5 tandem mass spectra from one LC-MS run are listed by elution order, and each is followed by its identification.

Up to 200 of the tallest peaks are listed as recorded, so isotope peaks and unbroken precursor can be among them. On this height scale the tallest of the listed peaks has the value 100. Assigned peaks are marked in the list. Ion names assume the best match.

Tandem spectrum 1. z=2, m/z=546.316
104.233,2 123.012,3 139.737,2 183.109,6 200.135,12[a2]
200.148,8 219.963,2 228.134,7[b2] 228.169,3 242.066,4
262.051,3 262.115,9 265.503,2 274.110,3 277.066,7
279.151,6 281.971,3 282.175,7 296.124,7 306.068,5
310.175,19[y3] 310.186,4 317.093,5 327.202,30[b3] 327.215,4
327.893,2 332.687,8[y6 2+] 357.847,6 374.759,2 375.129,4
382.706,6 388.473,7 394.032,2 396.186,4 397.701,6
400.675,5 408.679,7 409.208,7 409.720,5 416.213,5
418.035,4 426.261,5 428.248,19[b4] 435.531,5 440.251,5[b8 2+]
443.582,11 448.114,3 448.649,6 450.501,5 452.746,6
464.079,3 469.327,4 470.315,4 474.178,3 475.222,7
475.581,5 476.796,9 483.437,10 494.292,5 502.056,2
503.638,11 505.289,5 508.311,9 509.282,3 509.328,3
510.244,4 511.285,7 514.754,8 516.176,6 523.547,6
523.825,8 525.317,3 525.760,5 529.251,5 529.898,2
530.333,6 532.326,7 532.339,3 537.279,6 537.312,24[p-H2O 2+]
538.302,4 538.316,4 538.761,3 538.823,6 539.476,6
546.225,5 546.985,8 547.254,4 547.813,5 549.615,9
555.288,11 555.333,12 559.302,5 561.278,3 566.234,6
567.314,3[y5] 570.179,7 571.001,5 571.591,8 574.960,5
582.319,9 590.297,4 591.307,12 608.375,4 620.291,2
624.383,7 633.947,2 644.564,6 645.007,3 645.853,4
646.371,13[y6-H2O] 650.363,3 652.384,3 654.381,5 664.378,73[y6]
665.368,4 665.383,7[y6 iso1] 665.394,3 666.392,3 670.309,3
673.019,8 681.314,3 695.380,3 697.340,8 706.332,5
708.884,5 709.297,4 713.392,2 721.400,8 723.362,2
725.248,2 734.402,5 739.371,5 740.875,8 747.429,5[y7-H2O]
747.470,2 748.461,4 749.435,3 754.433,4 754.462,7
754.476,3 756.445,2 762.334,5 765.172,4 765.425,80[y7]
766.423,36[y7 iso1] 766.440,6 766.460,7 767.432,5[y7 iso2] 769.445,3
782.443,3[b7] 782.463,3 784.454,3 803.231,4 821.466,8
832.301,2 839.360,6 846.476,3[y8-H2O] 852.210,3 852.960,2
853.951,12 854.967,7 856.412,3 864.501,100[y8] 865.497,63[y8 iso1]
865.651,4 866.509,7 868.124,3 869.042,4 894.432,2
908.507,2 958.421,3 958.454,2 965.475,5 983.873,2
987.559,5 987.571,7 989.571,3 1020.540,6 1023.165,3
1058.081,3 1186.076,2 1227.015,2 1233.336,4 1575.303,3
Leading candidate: NIVTPRTPPP 95%

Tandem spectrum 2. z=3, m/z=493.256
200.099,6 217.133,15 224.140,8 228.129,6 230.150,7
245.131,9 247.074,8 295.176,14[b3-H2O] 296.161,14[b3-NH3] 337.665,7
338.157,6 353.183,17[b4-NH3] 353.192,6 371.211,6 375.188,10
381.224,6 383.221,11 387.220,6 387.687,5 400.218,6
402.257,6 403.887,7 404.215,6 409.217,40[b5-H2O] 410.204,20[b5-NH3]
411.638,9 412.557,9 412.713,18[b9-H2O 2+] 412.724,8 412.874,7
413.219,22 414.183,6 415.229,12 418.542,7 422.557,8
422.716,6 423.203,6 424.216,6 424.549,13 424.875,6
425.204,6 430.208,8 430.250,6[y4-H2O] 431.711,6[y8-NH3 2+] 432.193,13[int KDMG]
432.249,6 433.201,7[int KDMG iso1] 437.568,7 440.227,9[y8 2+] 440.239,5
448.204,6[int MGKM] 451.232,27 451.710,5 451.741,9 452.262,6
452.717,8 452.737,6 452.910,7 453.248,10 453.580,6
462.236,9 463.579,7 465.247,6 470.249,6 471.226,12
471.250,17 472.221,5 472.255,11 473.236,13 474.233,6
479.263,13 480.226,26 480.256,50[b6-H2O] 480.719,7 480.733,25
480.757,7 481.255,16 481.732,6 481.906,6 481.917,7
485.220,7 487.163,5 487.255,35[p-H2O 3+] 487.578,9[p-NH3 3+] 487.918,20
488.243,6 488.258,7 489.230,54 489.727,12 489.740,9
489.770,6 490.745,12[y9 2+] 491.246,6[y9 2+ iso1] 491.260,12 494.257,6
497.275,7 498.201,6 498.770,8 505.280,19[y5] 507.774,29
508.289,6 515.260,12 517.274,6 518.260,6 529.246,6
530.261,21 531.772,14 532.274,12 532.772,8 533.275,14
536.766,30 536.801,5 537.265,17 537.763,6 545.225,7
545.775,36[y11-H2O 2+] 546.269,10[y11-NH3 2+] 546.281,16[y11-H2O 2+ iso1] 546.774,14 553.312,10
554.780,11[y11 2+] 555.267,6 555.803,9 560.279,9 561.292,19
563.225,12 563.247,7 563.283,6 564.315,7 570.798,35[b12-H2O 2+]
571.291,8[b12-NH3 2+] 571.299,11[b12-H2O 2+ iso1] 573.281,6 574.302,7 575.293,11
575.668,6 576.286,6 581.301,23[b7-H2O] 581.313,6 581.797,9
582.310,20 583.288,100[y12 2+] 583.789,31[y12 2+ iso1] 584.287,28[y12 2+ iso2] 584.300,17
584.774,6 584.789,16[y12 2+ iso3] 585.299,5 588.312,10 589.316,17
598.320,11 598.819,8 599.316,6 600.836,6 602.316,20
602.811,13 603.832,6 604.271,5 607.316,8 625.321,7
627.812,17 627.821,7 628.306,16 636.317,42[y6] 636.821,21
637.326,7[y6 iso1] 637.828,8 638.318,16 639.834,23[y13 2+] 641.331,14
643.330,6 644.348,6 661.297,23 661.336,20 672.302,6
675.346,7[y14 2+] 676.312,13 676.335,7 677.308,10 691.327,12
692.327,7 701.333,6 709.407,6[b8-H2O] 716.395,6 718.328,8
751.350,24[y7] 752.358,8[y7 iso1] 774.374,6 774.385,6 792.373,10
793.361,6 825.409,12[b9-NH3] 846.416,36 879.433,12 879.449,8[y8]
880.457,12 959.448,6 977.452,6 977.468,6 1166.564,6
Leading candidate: QALGGATKDMGKMLG 99%

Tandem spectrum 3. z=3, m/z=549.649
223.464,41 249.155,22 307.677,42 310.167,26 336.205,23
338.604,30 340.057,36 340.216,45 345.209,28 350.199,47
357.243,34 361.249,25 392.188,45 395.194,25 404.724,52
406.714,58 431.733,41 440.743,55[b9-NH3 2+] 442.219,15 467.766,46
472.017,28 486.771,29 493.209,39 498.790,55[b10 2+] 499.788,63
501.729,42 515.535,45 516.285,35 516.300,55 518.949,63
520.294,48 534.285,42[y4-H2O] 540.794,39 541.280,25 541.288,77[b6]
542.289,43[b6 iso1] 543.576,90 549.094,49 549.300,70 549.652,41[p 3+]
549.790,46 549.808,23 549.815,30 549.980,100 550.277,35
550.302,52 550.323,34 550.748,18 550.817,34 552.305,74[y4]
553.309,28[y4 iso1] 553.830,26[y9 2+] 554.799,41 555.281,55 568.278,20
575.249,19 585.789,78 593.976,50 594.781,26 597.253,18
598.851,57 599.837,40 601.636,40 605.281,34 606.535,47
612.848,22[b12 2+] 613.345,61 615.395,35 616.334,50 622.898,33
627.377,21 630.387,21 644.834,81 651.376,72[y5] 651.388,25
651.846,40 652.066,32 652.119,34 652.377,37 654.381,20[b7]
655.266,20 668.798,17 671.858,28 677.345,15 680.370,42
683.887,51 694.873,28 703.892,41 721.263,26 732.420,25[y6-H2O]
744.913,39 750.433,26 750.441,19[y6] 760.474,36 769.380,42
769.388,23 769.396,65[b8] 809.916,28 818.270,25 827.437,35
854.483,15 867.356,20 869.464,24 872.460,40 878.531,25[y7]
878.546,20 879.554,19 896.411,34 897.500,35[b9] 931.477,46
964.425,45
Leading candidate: AARAGNLDKVVEYLK 99%

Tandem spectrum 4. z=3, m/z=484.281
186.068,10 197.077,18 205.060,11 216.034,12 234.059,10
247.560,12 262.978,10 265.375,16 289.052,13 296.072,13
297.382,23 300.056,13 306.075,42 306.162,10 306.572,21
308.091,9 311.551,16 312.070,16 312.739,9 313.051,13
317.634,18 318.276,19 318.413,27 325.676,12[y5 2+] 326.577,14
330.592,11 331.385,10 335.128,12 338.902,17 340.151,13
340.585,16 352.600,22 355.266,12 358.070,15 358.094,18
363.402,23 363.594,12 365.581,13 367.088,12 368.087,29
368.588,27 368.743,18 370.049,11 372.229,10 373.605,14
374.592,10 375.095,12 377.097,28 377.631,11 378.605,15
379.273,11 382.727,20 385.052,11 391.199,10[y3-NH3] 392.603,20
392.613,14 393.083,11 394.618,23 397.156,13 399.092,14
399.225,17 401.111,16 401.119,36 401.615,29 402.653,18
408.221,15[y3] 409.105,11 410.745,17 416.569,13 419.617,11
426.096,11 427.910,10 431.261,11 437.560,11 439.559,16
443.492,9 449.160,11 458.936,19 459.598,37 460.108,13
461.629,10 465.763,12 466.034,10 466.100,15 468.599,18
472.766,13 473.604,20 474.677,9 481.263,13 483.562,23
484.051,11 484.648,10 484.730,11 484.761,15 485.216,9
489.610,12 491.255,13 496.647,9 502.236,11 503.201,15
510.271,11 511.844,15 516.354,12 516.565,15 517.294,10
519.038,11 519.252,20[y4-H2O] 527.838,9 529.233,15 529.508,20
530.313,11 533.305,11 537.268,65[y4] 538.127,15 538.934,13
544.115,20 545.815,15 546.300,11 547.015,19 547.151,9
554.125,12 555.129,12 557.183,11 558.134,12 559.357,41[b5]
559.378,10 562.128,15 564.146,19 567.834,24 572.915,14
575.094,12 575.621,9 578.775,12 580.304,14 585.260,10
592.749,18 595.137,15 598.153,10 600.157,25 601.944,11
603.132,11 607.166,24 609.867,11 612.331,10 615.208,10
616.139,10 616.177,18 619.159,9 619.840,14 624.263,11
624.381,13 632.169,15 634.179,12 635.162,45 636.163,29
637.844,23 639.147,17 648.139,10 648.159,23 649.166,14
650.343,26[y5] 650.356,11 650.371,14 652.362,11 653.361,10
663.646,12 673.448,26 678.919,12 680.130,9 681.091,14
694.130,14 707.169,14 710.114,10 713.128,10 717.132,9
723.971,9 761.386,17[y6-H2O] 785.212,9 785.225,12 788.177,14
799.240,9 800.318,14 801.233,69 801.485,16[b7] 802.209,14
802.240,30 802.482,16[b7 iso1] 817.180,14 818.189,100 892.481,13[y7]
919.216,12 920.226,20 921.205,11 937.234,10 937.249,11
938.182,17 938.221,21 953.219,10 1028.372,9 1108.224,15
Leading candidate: GFLKLIEIENFK 90%

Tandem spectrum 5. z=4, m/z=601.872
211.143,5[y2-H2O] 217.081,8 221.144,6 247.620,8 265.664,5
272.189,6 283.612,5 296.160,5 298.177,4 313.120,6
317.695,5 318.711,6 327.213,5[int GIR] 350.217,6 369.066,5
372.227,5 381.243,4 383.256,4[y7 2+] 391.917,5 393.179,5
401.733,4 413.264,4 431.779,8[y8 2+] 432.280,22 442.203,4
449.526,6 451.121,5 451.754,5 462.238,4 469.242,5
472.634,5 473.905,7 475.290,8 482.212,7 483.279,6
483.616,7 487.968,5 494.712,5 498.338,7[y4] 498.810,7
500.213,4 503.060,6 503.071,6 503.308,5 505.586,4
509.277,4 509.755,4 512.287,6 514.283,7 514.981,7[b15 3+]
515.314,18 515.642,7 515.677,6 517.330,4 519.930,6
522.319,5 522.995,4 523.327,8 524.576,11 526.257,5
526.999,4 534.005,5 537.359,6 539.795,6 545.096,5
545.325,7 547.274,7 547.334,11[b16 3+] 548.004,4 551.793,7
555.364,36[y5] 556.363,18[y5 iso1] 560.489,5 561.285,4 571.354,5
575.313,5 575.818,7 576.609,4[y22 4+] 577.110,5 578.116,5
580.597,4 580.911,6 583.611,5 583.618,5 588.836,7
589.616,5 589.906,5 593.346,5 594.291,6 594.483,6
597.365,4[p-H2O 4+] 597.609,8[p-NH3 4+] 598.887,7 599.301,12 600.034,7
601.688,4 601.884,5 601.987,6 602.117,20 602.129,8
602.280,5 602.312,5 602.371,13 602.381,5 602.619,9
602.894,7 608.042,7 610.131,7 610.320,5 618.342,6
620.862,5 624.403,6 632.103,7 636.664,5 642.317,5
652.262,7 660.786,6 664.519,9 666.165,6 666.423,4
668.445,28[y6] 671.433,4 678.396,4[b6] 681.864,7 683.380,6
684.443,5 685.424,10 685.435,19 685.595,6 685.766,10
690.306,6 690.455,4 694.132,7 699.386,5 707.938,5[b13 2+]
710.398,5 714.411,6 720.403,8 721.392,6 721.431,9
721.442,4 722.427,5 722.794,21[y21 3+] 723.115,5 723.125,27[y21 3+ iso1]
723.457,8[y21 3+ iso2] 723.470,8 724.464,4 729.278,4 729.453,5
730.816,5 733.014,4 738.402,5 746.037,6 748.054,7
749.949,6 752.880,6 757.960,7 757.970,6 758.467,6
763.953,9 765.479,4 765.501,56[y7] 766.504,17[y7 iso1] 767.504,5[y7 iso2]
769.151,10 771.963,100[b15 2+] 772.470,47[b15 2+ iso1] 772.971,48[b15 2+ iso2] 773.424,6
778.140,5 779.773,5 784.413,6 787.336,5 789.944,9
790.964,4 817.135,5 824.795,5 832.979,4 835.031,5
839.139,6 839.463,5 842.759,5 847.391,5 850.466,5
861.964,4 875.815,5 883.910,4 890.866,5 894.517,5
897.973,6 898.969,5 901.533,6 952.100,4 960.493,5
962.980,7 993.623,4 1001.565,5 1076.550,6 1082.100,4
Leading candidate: THLGIRLPLRSGLAGPPLGLRLP 90%

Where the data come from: Sample organism: Mus musculus. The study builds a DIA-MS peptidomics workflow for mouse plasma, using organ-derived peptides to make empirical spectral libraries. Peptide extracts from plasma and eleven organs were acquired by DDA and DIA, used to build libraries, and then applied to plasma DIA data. Sample details: material: cerebellum; extract: endogenous peptide extract. The peptides were measured without protease digestion. MS used: timsTOF HT.